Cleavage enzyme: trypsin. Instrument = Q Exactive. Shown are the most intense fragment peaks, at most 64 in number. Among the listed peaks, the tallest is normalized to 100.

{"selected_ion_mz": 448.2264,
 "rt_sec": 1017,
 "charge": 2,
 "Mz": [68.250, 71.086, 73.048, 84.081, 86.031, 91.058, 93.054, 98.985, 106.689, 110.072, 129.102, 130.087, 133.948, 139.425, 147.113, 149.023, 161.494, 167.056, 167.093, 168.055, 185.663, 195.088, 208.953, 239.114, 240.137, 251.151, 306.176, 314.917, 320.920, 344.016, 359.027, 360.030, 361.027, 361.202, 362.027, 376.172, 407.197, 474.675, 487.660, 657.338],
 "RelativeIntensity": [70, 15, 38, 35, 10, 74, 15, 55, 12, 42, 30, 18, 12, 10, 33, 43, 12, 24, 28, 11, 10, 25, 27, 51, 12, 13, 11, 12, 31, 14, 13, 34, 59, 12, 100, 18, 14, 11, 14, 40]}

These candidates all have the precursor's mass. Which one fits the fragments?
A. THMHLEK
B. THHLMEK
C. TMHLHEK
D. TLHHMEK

Final answer: B, THHLMEK. Matched b and y ion counts: 3 for A, 5 for B, 1 for C and 2 for D.

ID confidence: 95%
Labelled peaks: 239.114 = b2+; 110.072 = imm(H); 657.338 = y5+; 84.081 = imm(K-NH3); 147.113 = y1+; 129.102 = y1-H2O+; 376.172 = b3+; 130.087 = y1-NH3+; 407.197 = y3+